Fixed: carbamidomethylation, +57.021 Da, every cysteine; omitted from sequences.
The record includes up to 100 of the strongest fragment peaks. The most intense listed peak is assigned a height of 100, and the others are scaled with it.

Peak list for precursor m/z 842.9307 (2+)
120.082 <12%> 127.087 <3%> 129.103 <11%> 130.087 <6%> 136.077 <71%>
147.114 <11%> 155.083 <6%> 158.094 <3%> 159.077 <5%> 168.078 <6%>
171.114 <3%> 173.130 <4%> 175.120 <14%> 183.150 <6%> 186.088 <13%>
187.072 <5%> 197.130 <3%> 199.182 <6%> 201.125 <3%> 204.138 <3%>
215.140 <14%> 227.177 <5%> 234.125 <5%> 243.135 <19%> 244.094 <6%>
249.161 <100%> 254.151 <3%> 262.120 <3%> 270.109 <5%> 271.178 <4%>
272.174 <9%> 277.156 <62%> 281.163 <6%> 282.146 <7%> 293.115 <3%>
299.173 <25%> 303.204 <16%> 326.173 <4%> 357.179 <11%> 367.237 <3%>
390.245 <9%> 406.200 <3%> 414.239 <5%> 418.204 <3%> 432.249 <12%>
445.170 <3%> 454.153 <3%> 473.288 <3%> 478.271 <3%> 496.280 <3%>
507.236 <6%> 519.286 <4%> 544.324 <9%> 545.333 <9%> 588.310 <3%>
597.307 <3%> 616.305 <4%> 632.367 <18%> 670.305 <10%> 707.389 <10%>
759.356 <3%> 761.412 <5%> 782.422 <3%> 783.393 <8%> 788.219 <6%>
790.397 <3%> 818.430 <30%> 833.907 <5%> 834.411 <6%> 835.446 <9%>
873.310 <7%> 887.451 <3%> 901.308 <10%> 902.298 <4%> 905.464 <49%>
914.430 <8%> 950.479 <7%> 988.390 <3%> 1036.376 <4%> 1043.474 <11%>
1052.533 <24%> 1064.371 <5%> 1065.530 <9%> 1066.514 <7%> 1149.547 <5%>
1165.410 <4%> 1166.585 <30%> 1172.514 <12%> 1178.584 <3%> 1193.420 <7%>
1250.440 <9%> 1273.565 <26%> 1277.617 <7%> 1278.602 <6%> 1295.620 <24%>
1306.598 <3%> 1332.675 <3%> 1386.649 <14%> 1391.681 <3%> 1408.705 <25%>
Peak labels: 249.16 = a(2), 136.08 = immonium Y, 277.16 = b(2), 905.46 = y(9), 818.43 = y(8), 1166.59 = y(11), 1408.71 = y(13), 1295.62 = y(12), 1052.53 = y(10), 243.14 = internal LE, 632.37 = y(6), 303.20 = y(3), 215.14 = internal LE-CO, 120.08 = immonium F, 432.25 = y(4), 357.18 = internal LEN, 147.11 = y(1), 129.10 = y(1)-H2O, 545.33 = y(5), 390.25 = b(3), 1277.62 = y(12)-H2O, 1278.60 = y(12)-NH3, 834.41 = parent-NH3^2+, 199.18 = internal IL-CO, 130.09 = y(1)-NH3, 244.09 = internal EN, 1149.55 = y(11)-NH3, 187.07 = internal GE, 159.08 = internal GE-CO, 761.41 = y(7), 234.13 = internal NF-CO, 414.24 = y(4)-H2O, 227.18 = internal IL, 519.29 = b(4), 616.31 = b(5)-NH3, 173.13 = internal SL-CO, 887.45 = y(9)-H2O, 262.12 = internal NF, 201.13 = internal SL, 1391.68 = y(13)-NH3
Call: YILENFSGESLEGVK [very high]
Formula: C76H117N17O26
Precursor error: +6.7 ppm
Matched intensity: 63%
Backbone bonds with an ion: 12 of 14
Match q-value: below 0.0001
Order taken from the database: Y1-I2, G13-V14

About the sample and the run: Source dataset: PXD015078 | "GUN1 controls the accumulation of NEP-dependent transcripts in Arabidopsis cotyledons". The sample was taken from Arabidopsis thaliana. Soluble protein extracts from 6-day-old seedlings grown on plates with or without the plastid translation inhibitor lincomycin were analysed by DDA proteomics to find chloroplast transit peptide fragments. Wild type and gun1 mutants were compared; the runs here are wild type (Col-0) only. Sample details: strain: Col-0; genotype: wild type; material: seedlings (cotyledons); treatment: lincomycin; time: 6 days after sowing; extract: soluble protein fraction. Protein cleavage by trypsin. The peptides were measured on Q Exactive.